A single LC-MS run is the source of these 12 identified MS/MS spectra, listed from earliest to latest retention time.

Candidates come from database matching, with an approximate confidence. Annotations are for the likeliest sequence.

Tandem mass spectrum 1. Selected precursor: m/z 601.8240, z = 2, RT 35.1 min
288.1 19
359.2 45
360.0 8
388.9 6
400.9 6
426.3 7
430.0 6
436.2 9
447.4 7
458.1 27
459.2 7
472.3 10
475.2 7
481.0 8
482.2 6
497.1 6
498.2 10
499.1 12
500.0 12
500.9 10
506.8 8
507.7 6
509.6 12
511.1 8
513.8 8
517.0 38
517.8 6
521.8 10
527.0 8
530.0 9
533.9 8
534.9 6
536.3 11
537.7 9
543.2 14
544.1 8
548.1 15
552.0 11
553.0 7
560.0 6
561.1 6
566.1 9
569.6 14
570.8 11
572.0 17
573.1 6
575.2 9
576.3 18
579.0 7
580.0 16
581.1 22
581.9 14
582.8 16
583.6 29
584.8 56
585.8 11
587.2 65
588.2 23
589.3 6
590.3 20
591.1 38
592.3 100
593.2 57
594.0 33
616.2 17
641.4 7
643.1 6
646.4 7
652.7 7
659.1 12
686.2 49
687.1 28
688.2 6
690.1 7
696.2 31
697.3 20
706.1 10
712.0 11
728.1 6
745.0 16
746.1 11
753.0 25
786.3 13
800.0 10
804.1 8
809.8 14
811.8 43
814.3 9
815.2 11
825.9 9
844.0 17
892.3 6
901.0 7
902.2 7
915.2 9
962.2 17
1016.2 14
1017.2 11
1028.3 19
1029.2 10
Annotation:
* 288.1 = y2 +IR
* 359.2 = y3 +A
* 458.1 = y4 +V
* 587.2 = y5 +E
* 686.2 = y6 +V
* 814.3 = y7 +Q
* 1016.2 = y9 +DS
* 388.9 = b4
* 517.0 = b5 +Q
* 616.2 = b6 +V
* 745.0 = b7 +E
* 915.2 = b9 +VA
* 1028.3 = b10 +I
* 499.1 = b5-H2O
* 728.1 = b7-NH3
* 592.3 = precursor-H2O++
* 360.0 = y3 13C
* 459.2 = y4 13C
* 517.8 = b5 13C
* 588.2 = y5 13C
* 687.1 = y6 13C
* 1017.2 = y9 13C
* 1029.2 = b10 13C
Suggested sequence: VSDSQVEVAIR
Confidence: 99%
Not ruled out: none
Elemental formula: C50H87N15O19
Calculated mass: 1201.6303 Da
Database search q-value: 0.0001

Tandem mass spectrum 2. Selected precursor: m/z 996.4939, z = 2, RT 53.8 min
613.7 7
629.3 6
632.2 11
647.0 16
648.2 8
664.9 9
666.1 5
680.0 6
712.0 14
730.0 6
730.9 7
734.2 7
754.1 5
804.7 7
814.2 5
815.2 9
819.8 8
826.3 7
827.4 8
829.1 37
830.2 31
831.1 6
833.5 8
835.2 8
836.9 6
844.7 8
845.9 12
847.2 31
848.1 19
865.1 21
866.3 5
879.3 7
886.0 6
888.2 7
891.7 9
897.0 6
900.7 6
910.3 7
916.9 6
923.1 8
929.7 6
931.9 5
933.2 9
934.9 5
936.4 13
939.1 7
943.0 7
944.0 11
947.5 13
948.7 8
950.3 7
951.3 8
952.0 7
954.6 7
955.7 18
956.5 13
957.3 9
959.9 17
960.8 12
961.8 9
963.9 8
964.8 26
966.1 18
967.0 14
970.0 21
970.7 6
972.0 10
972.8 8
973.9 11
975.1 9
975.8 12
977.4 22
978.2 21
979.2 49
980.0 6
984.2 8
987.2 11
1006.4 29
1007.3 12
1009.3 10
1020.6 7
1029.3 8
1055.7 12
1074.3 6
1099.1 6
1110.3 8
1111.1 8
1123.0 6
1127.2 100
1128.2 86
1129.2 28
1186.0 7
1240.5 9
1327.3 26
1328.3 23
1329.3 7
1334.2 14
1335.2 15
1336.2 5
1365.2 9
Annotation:
* 632.2 = y5
* 1127.2 = y10
* 1240.5 = y11 +I
* 1327.3 = y12 +S
* 865.1 = b8
* 1110.3 = y10-NH3
* 647.0 = b6-H2O
* 734.2 = b7-H2O
* 847.2 = b8-H2O
* 987.2 = precursor-H2O++
* 648.2 = b6-H2O 13C
* 848.1 = b8-H2O 13C
* 866.3 = b8 13C
* 1128.2 = y10 13C
* 1328.3 = y12 13C
Suggested sequence: FTDTTVSIPNQGVQGWNK
Confidence: 90%
Not ruled out: none
Elemental formula: C88H134N24O29
Calculated mass: 1990.9749 Da
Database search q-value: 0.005

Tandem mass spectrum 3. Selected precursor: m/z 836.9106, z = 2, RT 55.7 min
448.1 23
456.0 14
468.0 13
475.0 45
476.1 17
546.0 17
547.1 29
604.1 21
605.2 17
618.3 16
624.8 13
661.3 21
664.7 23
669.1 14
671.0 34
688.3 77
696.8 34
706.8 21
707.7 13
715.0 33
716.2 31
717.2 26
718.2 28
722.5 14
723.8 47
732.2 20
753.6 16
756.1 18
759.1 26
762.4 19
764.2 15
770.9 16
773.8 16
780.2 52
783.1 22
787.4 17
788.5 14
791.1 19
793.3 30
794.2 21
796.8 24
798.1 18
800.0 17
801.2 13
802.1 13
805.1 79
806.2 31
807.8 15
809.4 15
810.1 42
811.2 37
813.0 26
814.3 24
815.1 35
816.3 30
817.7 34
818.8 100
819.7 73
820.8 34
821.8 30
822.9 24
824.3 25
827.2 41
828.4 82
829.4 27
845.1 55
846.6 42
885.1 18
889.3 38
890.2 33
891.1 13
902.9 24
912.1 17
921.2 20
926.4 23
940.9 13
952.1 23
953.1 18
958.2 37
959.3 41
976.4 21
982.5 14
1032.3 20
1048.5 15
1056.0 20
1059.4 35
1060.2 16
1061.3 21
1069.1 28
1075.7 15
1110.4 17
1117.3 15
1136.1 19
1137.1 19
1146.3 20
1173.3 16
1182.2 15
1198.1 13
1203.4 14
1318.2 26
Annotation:
* 475.0 = y4
* 604.1 = y5 +E
* 845.1 = y7 +QL
* 958.2 = y8 +I
* 1059.4 = y9 +T
* 715.0 = b7
* 476.1 = y4 13C
* 1060.2 = y9 13C
Suggested sequence: DQAADLTIQLENADR
Confidence: 90%
Not ruled out: none
Elemental formula: C68H113N21O28
Calculated mass: 1671.8064 Da
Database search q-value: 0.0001

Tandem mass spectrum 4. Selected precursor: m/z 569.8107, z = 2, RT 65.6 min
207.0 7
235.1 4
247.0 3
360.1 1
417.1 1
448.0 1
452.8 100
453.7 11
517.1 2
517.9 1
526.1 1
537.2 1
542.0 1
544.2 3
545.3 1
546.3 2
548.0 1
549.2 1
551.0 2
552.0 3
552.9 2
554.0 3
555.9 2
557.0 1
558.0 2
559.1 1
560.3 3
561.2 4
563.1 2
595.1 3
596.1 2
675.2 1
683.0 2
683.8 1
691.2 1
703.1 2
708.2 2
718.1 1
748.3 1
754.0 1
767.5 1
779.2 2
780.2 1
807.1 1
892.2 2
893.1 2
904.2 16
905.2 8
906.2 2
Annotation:
* 595.1 = y5
* 904.2 = y8 +PVL
* 452.8 = y8++
* 235.1 = b2 +SF
* 544.2 = b5 +PVL
* 207.0 = a2
* 545.3 = b5 13C
Suggested sequence: SFPVLFDVSK
Confidence: 99%
Not ruled out: none
Elemental formula: C55H83N11O15
Calculated mass: 1137.6070 Da
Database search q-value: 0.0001

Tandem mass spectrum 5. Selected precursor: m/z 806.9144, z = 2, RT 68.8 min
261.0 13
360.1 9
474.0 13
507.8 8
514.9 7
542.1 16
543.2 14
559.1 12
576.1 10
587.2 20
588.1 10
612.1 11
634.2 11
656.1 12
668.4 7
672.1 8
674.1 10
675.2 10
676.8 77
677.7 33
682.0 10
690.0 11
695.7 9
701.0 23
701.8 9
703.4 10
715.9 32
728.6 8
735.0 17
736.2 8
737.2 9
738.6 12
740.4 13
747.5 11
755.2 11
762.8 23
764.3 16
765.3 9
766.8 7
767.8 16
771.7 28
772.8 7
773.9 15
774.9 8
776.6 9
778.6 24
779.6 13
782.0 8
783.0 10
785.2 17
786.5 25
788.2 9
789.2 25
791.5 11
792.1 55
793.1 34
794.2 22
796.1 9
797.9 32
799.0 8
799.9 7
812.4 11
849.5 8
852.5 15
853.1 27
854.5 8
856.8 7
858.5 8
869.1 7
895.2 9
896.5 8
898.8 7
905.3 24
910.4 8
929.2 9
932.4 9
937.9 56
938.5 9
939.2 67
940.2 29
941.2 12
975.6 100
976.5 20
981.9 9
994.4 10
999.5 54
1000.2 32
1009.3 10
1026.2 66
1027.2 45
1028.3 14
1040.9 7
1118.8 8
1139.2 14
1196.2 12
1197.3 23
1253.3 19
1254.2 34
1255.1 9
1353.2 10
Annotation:
* 634.2 = y6
* 735.0 = y7 +T
* 792.1 = y8 +G
* 939.2 = y9 +F
* 1026.2 = y10 +S
* 1139.2 = y11 +L
* 1253.3 = y13 +GG
* 676.8 = y14++ +V
* 261.0 = b2 +LF
* 360.1 = b3 +V
* 474.0 = b5 +GG
* 587.2 = b6 +L
* 674.1 = b7 +S
* 1009.3 = y10-NH3
* 656.1 = b7-H2O
* 559.1 = a6
* 797.9 = precursor-H2O++
* 588.1 = b6 13C
* 736.2 = y7 13C
* 793.1 = y8 13C
* 940.2 = y9 13C
* 1027.2 = y10 13C
Suggested sequence: LFVGGLSFGTDDGSLK
Confidence: 99%
Not ruled out: none
Elemental formula: C73H113N17O24
Calculated mass: 1611.8144 Da
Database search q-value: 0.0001

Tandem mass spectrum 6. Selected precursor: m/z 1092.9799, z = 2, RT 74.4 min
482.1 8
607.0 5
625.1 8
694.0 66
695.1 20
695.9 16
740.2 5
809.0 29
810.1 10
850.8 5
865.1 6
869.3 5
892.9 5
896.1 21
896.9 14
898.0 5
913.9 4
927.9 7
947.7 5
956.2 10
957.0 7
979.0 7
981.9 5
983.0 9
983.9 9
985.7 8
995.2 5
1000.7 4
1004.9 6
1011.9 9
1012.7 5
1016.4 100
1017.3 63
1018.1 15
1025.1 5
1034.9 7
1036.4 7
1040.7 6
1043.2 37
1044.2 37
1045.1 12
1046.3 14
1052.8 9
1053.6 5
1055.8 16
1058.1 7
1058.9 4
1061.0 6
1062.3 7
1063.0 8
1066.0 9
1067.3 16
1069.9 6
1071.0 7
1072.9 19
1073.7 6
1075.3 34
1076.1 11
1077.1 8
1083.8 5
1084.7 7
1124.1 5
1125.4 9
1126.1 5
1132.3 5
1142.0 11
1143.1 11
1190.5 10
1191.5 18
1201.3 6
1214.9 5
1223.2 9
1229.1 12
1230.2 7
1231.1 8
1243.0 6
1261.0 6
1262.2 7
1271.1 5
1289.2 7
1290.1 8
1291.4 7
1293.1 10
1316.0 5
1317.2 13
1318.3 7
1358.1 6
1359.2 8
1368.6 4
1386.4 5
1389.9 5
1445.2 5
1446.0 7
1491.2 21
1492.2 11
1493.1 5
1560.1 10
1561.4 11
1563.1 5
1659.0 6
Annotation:
* 482.1 = y3 +FC[Carbamidomethyl]R
* 694.0 = y5 +PD
* 809.0 = y6 +D
* 896.1 = y7 +S
* 1043.2 = y8 +F
* 1229.1 = y9 +W
* 1445.2 = y11 +ES
* 625.1 = b6
* 740.2 = b7 +D
* 869.3 = b8 +E
* 956.2 = b9 +S
* 1289.2 = b11 +WF
* 1491.2 = b13 +SD
* 1025.1 = y8-H2O
* 607.0 = b6-H2O
* 1124.1 = b10-H2O
* 695.1 = y5 13C
* 810.1 = y6 13C
* 896.9 = y7 13C
* 957.0 = b9 13C
* 1230.2 = y9 13C
* 1492.2 = b13 13C
Suggested sequence: TPEVVVDESWFSDPDFC[Carbamidomethyl]R
Confidence: 99%
Not ruled out: none
Elemental formula: C97H137N23O33S
Calculated mass: 2183.9470 Da
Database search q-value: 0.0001

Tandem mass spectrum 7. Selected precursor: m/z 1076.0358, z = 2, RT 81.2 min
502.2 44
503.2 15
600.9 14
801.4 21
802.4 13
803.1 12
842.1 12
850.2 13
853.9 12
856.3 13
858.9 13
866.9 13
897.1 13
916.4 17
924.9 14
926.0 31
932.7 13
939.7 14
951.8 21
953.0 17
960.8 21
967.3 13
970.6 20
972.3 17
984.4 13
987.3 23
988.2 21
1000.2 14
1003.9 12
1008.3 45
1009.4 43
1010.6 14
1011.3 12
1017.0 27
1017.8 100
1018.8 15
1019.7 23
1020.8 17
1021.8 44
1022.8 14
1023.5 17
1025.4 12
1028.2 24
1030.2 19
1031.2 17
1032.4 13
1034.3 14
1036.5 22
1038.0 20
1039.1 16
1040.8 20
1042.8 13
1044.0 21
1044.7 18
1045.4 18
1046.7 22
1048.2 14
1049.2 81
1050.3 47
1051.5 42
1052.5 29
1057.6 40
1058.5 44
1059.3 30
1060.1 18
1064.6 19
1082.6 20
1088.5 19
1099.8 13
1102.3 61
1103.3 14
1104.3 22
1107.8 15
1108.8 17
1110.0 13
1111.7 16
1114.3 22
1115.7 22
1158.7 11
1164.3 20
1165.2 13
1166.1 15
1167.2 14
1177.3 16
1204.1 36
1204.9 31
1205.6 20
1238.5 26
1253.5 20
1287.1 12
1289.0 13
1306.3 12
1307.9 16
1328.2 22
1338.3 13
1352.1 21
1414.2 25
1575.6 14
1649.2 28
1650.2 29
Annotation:
* 1049.2 = y10
* 1164.3 = y11 +D
* 502.2 = b4
* 987.3 = b8
* 1102.3 = b9 +D
* 503.2 = b4 13C
* 1050.3 = y10 13C
* 1103.3 = b9 13C
* 1165.2 = y11 13C
Suggested sequence: KFLLPAMWDPQSSAC[Carbamidomethyl]STLV
Confidence: 90%
Not ruled out: none
Elemental formula: C97H151N23O28S2
Calculated mass: 2150.0540 Da
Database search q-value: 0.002

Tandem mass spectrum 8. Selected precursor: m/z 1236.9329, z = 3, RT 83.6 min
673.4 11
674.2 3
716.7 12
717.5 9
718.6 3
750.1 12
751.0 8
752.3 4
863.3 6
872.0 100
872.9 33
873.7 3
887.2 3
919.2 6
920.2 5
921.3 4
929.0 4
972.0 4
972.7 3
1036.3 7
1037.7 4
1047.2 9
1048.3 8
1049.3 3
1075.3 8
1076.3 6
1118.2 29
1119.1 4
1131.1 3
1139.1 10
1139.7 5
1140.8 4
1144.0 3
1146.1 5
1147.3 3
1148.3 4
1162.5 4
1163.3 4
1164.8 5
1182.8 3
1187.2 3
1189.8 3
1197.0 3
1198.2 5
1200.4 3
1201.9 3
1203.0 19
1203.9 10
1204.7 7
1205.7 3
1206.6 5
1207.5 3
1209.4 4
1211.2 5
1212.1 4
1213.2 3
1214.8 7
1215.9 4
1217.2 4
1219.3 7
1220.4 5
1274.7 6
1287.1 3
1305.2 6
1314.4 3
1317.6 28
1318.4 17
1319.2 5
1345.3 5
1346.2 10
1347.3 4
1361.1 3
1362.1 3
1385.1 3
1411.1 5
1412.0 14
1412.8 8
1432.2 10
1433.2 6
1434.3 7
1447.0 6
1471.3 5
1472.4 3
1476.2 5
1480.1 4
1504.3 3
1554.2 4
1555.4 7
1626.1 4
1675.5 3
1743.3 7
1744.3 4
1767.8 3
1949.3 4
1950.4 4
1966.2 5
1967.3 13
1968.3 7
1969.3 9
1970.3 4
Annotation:
* 750.1 = y7
* 1047.2 = y10 +PTV
* 673.4 = y13++ +PSN
* 716.7 = y14++ +S
* 872.0 = y17++ +PNV
* 972.0 = y19++ +SI
* 1036.3 = y20++ +E
* 1118.2 = y21++ +Y
* 1203.0 = y23++ +GL
* 1317.6 = y26++ +SAA
* 1412.0 = y28++ +GM
* 1447.0 = y29++ +A
* 887.2 = b9
* 1075.3 = b11 +GM
* 1162.5 = b12 +S
* 1139.1 = b23++
* 1076.3 = b11 13C
Suggested sequence: SSANVEDLAGMSAAGLYESIPNVSPSNPTVFGNAVSR
Confidence: 99%
Not ruled out: none
Elemental formula: C158H250N44O57S
Calculated mass: 3707.7737 Da
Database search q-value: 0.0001

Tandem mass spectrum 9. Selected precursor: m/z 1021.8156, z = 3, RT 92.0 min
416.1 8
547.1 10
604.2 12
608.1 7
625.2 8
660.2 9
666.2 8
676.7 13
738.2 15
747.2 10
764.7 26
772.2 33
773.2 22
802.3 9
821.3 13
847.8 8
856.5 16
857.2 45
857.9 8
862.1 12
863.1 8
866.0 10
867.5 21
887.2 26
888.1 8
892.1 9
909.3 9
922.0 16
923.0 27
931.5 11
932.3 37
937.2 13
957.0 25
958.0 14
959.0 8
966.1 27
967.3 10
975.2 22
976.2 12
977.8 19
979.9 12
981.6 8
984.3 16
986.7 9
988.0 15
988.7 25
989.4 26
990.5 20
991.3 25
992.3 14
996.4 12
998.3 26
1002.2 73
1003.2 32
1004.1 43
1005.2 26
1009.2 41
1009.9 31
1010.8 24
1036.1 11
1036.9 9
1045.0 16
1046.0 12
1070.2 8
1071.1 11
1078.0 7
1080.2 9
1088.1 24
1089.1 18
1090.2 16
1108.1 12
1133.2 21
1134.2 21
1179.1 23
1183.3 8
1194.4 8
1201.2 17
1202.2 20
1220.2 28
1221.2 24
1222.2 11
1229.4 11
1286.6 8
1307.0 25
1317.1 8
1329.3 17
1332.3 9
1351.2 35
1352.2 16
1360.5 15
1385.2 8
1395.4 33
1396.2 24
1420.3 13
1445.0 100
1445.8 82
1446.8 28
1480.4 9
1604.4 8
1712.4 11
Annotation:
* 416.1 = y4
* 604.2 = y6 +ST
* 772.2 = y8 +PA
* 887.2 = y9 +D
* 1002.2 = y10 +D
* 1133.2 = y11 +M
* 1220.2 = y12 +S
* 1351.2 = y13 +M
* 932.3 = y18++
* 988.7 = y19++ +L
* 1045.0 = y20++ +L
* 1317.1 = y25++
* 975.2 = b9
* 1088.1 = b10 +L
* 1201.2 = b11 +L
* 1329.3 = b12 +Q
* 764.7 = b14++ +QA
* 821.3 = b15++ +L
* 1712.4 = b16 +A
* 857.2 = b16++
* 1395.4 = b27++
* 1445.0 = b28++ +V
* 984.3 = y10-H2O
* 1070.2 = b10-H2O
* 1183.3 = b11-H2O
* 847.8 = b16-H2O++
* 957.0 = b9-H2O or b18-H2O++
* 1202.2 = y23++ or y12-H2O
* 888.1 = y9 13C
* 976.2 = b9 13C
* 1003.2 = y10 13C
* 1089.1 = b10 13C
* 1221.2 = y12 13C
* 1352.2 = y13 13C
Suggested sequence: TDLTDDENALLQQALAMSMDDPASTAAVR
Confidence: 99%
Not ruled out: none
Elemental formula: C125H207N35O50S2
Calculated mass: 3062.4172 Da
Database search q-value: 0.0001

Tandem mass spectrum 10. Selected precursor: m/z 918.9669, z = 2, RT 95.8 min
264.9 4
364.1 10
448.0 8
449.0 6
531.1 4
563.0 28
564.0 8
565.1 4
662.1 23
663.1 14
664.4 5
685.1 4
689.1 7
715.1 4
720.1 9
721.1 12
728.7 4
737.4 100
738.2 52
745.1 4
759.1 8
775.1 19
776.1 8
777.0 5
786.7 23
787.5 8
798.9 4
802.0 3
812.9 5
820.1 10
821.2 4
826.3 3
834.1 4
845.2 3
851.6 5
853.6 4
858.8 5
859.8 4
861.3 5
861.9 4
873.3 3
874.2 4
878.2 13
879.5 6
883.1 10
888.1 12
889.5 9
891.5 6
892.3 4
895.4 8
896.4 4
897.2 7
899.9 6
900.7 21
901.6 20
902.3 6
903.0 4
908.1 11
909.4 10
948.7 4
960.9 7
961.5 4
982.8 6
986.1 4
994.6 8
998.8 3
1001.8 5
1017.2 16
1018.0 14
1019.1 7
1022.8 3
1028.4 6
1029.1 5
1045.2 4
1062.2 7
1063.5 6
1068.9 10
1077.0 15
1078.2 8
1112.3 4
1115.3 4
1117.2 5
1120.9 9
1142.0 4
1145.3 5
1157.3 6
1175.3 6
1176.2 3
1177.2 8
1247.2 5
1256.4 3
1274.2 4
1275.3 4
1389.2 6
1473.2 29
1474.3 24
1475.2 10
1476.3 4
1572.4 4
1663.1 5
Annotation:
* 448.0 = y3 +C[Carbamidomethyl]LR
* 563.0 = y4 +D
* 662.1 = y5 +V
* 775.1 = y6 +L
* 888.1 = y7 +L
* 1017.2 = y8 +E
* 737.4 = y12++
* 786.7 = y13++ +V
* 264.9 = b2 +TY
* 364.1 = b3 +V
* 721.1 = b6 +PEM
* 820.1 = b7 +V
* 1062.2 = b9 +EL
* 1175.3 = b10 +L
* 1157.3 = b10-H2O
* 1256.4 = b11-H2O
* 564.0 = y4 13C
* 776.1 = y6 13C
* 821.2 = b7 13C
* 1176.2 = b10 13C
Suggested sequence: TYVPEMVELLVDC[Carbamidomethyl]LR
Confidence: 99%
Not ruled out: none
Elemental formula: C81H133N19O25S2
Calculated mass: 1835.9161 Da
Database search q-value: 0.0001

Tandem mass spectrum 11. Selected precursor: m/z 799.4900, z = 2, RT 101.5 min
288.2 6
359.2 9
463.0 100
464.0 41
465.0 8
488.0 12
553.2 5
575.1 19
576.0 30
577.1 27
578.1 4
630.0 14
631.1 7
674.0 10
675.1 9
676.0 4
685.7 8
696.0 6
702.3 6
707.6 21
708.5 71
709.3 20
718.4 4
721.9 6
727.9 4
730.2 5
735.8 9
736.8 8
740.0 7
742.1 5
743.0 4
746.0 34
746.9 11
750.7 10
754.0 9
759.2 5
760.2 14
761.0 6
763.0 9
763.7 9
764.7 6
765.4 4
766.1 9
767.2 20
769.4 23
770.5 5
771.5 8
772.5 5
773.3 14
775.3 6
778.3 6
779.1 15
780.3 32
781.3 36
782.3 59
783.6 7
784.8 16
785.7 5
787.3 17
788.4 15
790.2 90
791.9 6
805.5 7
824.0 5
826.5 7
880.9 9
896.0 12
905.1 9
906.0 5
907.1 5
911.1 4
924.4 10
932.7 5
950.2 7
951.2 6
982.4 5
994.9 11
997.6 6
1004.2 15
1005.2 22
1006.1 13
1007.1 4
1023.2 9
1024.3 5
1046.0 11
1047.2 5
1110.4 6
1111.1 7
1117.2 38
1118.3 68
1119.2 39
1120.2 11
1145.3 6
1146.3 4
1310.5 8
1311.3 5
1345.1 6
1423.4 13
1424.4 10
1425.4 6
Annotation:
* 288.2 = y2 +IR
* 359.2 = y3 +A
* 575.1 = y5 +SE
* 805.5 = y7 +MV
* 630.0 = y11++
* 787.3 = y7-H2O
* 790.2 = precursor-H2O++
Suggested sequence: LLLIVIQMVSEAIR
Confidence: 90%
Not ruled out: none
Elemental formula: C73H132N18O19S
Calculated mass: 1596.9637 Da
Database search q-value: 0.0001

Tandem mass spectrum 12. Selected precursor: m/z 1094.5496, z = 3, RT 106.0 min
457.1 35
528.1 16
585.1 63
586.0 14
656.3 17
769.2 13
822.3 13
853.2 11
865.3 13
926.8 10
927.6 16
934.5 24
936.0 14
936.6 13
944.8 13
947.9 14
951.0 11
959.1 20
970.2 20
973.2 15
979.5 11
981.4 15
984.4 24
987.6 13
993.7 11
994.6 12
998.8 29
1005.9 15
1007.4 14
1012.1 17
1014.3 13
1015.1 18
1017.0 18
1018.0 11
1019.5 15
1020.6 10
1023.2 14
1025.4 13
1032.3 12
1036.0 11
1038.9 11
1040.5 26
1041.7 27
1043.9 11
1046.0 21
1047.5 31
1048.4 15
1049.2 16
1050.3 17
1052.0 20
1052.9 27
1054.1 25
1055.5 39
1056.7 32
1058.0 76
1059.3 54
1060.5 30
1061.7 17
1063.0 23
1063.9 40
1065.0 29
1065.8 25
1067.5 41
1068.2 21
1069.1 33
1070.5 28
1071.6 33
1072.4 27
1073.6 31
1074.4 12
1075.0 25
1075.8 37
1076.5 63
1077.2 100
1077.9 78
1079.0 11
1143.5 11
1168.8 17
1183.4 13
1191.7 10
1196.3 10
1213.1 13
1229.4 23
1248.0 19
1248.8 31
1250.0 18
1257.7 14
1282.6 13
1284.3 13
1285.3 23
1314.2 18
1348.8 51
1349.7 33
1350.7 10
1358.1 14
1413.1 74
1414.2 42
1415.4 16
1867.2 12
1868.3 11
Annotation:
* 457.1 = y4
* 528.1 = y5 +A
* 585.1 = y6 +G
* 656.3 = y7 +A
* 769.2 = y8 +L
* 1143.5 = y11 +C[Carbamidomethyl]TI
* 1248.8 = y25++
* 1284.3 = b12
* 934.5 = b18++
* 970.2 = b19++ +A
* 1019.5 = b20++ +V
* 1348.8 = b26++
* 1413.1 = b28++ +GA
* 1191.7 = y24++ or b23-H2O++
* 586.0 = y6 13C
Suggested sequence: QIGDEEIDEAALEQALAAAVTC[Carbamidomethyl]TILAGAGPQR
Confidence: 90%
Not ruled out: none
Elemental formula: C138H229N39O51S
Calculated mass: 3280.6245 Da
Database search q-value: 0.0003

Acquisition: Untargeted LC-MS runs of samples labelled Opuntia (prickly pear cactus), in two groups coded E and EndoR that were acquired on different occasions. The peptides result from digestion with trypsin. Fragmentation used: CID. Fragments were measured at unit resolution, so match them within 0.5 m/z.